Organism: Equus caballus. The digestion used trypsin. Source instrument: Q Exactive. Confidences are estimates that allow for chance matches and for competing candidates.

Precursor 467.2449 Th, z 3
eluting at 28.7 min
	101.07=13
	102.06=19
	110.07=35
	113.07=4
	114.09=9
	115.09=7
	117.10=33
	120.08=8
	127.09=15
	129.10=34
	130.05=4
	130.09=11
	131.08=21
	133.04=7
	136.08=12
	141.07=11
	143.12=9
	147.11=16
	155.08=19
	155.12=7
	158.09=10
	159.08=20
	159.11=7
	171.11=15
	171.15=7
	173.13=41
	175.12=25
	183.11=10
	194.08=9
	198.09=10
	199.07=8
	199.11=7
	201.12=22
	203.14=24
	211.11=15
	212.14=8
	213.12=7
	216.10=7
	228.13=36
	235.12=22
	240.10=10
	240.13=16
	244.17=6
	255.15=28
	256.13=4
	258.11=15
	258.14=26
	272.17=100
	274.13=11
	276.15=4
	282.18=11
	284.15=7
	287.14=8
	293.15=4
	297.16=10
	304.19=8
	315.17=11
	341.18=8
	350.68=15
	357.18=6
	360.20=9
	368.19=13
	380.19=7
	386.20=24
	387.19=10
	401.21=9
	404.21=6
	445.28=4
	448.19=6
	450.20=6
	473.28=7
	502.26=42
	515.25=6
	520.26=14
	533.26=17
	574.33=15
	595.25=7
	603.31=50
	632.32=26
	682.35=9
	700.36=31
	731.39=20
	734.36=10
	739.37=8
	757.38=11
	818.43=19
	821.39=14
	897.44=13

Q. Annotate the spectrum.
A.
m/z 272.17: y2
m/z 603.31: y5
m/z 502.26: y4
m/z 228.13: b2
m/z 700.36: b8
m/z 255.15: y2-NH3
m/z 258.14: internal SAV
m/z 175.12: y1
m/z 386.20: b4
m/z 102.06: imm E
m/z 240.13: internal SAV-H2O
m/z 211.11: b2-NH3
m/z 350.68: y6++
m/z 368.19: b4-H2O
m/z 101.07: imm Q
m/z 897.44: y9-H2O
m/z 315.17: b3
m/z 757.38: y7
m/z 297.16: b3-H2O
m/z 158.09: y1-NH3
m/z 198.09: internal GTG-H2O
m/z 682.35: b8-H2O
m/z 401.21: y3
m/z 287.14: internal QSA
m/z 739.37: y7-H2O
m/z 216.10: internal GTG
m/z 357.18: internal TGPT
m/z 256.13: internal TGP
m/z 293.15: y5-H2O++

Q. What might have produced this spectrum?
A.
1. VQSAVGTGPTTEPR, 99%

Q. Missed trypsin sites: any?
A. Zero.

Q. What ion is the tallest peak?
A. m/z 272.17 is assigned as y2, that is, the last 2 residues (PR), charge 1+.

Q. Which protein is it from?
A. Apolipoprotein E (APOE, F6VBP9), residues 287 to 300.

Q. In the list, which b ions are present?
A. b2, b3, b4 and b8.